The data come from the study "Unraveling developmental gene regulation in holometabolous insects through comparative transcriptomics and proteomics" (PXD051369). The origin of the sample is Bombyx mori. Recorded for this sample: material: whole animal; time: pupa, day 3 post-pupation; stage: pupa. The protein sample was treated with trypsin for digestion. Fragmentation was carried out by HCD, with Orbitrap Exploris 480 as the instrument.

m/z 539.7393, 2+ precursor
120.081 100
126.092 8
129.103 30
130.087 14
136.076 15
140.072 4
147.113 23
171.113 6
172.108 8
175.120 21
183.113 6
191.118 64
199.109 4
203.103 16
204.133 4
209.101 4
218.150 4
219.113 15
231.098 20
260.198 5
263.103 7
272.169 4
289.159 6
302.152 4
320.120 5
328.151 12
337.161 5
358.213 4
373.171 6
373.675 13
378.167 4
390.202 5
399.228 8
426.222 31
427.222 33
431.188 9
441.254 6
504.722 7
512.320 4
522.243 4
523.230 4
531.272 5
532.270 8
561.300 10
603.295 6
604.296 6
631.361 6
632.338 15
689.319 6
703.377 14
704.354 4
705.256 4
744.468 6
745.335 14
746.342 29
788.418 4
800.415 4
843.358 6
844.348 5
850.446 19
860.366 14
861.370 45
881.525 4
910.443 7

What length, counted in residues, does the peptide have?
9 amino acid residues.

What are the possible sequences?
AFDGFDHNR
Confidence: 0.95
Not ruled out: none

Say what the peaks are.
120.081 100 immonium F
126.092 8 unassigned
129.103 30 unassigned
130.087 14 unassigned
136.076 15 unassigned
140.072 4 unassigned
147.113 23 unassigned
171.113 6 unassigned
172.108 8 unassigned
175.120 21 y1
183.113 6 unassigned
191.118 64 a2
199.109 4 unassigned
203.103 16 unassigned
204.133 4 unassigned
209.101 4 unassigned
218.150 4 unassigned
219.113 15 b2
231.098 20 unassigned
260.198 5 unassigned
263.103 7 unassigned
272.169 4 unassigned
289.159 6 y2
302.152 4 unassigned
320.120 5 unassigned
328.151 12 unassigned
337.161 5 unassigned
358.213 4 unassigned
373.171 6 y6^2
373.675 13 unassigned
378.167 4 unassigned
390.202 5 unassigned
399.228 8 unassigned
426.222 31 y3
427.222 33 unassigned
431.188 9 unassigned
441.254 6 unassigned
504.722 7 unassigned
512.320 4 unassigned
522.243 4 unassigned
523.230 4 y4-H2O
531.272 5 unassigned
532.270 8 unassigned
561.300 10 unassigned
603.295 6 unassigned
604.296 6 unassigned
631.361 6 unassigned
632.338 15 unassigned
689.319 6 unassigned
703.377 14 unassigned
704.354 4 unassigned
705.256 4 unassigned
744.468 6 unassigned
745.335 14 y6
746.342 29 unassigned
788.418 4 unassigned
800.415 4 unassigned
843.358 6 unassigned
844.348 5 unassigned
850.446 19 unassigned
860.366 14 y7
861.370 45 unassigned
881.525 4 unassigned
910.443 7 unassigned